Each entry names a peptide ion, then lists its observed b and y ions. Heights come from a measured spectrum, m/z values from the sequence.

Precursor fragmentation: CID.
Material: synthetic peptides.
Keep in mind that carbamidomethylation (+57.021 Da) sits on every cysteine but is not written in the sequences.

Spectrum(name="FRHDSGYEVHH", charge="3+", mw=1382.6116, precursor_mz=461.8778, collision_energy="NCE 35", mass_to_charge=[156.077,221.121,261.127,278.635,293.136,304.177,322.151,342.659,350.662,371.169,392.204,414.685,432.193,441.236,472.199,496.715,521.247,540.728,546.249,556.263,614.778,618.779,643.295,684.310,700.316,741.331,828.363,863.379,943.390,992.422,1091.490], h=[29.0,4.0,3.0,34.0,7.0,9.0,53.0,13.0,26.0,6.0,28.0,25.0,29.0,14.0,3.0,36.0,43.0,6.0,11.0,20.0,100.0,2.0,5.0,13.0,17.0,25.0,12.0,6.0,1.0,4.0,17.0], ion=["y1","b3++","y4++","b4++","y2","b2","b5++","y5++","b6++","y6++","y3","y7++","b7++","b3","y8++","b8++","y4","y9++","b9++","b4","b10++","y10++","b5","y5","b6","y6","y7","b7","y8","b8","b9"])

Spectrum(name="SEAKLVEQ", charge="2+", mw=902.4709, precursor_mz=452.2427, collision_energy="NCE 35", mass_to_charge=[147.076,217.082,276.119,288.119,375.187,379.208,408.727,416.214,488.271,529.298,616.366,628.366,687.404,757.409], h=[17.0,46.0,21.0,8.0,6.0,7.0,3.0,5.0,7.0,5.0,14.0,50.0,100.0,52.0], ion=["y1","b2","y2","b3","y3","b7++","y7++","b4","y4","b5","y5","b6","y6","b7"])

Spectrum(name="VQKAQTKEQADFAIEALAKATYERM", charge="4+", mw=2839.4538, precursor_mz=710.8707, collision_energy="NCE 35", mass_to_charge=[228.134,427.266,449.726,485.245,541.787,555.325,556.807,563.293,577.305,598.265,614.320,641.827,643.324,656.373,686.338,691.044,698.369,699.313,723.373,729.037,733.887,762.719,770.350,779.915,784.468,805.406,807.421,829.085,844.436,845.774,864.935,879.955,898.445,900.453,913.510,914.469,936.497,964.483,969.482,972.015,1029.004,1082.566,1143.575], h=[6.9,6.9,6.9,3.4,3.4,3.4,6.9,3.4,17.2,17.2,13.8,10.3,6.9,6.9,17.2,3.4,6.9,20.7,6.9,6.9,17.2,13.8,48.3,6.9,6.9,13.8,31.0,100.0,17.2,6.9,31.0,20.7,41.4,34.5,3.4,10.3,13.8,17.2,17.2,10.3,17.2,3.4,10.3], ion=["b2","b4","y7++","y8++","y9++","b5","b10++","b15+++","y10++","y4","b11++","y11++","y17+++","b6","y18+++","b19+++","y12++","y5","b13++","y19+++","y13++","y20+++","y6","b14++","b7","y21+++","y14++","y22+++","b15++","b23+++","y15++","b16++","y7","y16++","b8","y24+++","b17++","y17++","y8","b18++","y18++","y9","y20++"])

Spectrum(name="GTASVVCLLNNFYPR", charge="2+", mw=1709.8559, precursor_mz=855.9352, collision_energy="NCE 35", mass_to_charge=[272.172,416.214,435.235,515.282,582.303,598.798,648.332,675.313,696.346,697.866,741.382,776.901,788.397,810.389,827.424,901.481,923.473,1015.524,1036.557,1129.567,1196.588,1276.635,1295.656,1394.725,1439.699,1536.752], h=[59.0,5.0,81.0,5.0,34.0,4.0,2.0,4.0,55.0,22.0,6.0,6.0,13.0,100.0,24.0,19.0,44.0,18.0,24.0,17.0,58.0,57.0,42.0,4.0,85.0,5.0], ion=["y2","b5","y3","b6","y4","y9++","y10++","b7","y5","y11++","y12++","y13++","b8","y6","y14++","b9","y7","b10","y8","b11","y9","b12","y10","y11","b13","b14"])

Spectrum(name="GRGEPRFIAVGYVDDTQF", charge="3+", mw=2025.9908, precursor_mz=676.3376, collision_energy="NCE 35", mass_to_charge=[294.145,327.178,395.193,400.194,400.712,457.254,492.772,542.307,570.817,625.246,652.349,653.348,701.883,724.315,759.397,816.910,867.434,931.463,944.400,1043.468,1114.505], h=[3.0,1.0,1.0,2.0,1.0,11.0,11.0,22.0,4.0,5.0,37.0,10.0,58.0,6.0,16.0,35.0,42.0,100.0,5.0,2.0,1.0], ion=["y2","b6++","y3","b4","b7++","b8++","b9++","b10++","b11++","y5","b12++","b6","b13++","y6","b14++","b15++","b16++","b17++","y8","y9","y10"])

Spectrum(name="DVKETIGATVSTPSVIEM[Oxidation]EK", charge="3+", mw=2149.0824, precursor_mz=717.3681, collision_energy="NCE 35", mass_to_charge=[276.155,423.191,458.243,472.240,474.739,507.777,525.263,551.293,552.233,568.779,573.288,601.817,618.313,665.317,668.837,686.372,693.859,704.355,732.866,743.393,764.386,789.408,799.935,814.430,851.418,864.457,915.478,937.974,948.471,968.501,1002.496,1014.547,1049.518,1101.579,1136.550,1202.626], h=[1.9,3.7,5.6,5.6,44.4,9.3,11.1,11.1,16.7,9.3,3.7,7.4,7.4,13.0,7.4,20.4,3.7,5.6,3.7,7.4,5.6,1.9,9.3,9.3,3.7,7.4,5.6,3.7,100.0,3.7,5.6,7.4,14.8,7.4,27.8,9.3], ion=["y2","y3","b9++","b4","y8++","b10++","y9++","b11++","y4","y10++","b5","b12++","y11++","y5","y12++","b6","b14++","y13++","y14++","b7","y6","y15++","b16++","b8","y7","b17++","b9","b18++","y8","y18++","b19++","b10","y9","b11","y10","b12"])

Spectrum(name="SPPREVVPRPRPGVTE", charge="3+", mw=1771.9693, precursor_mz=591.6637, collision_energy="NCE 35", mass_to_charge=[185.092,249.108,333.682,383.216,431.743,438.246,456.257,502.251,504.783,509.793,554.317,567.289,603.851,636.370,666.357,668.373,713.407,746.423,755.405,762.942,765.425,794.950,813.465,862.478,1008.559], h=[10.0,15.0,6.7,6.7,3.3,6.7,3.3,15.0,23.3,36.7,16.7,46.7,100.0,20.0,16.7,26.7,10.0,16.7,73.3,15.0,53.3,15.0,15.0,1.7,1.7], ion=["b2","y2","b6++","b7++","b8++","b4","y8++","y5","y9++","b9++","y10++","b5","y11++","b11++","b6","y12++","b13++","y13++","y7","b14++","b7","y14++","b15++","b8","y9"])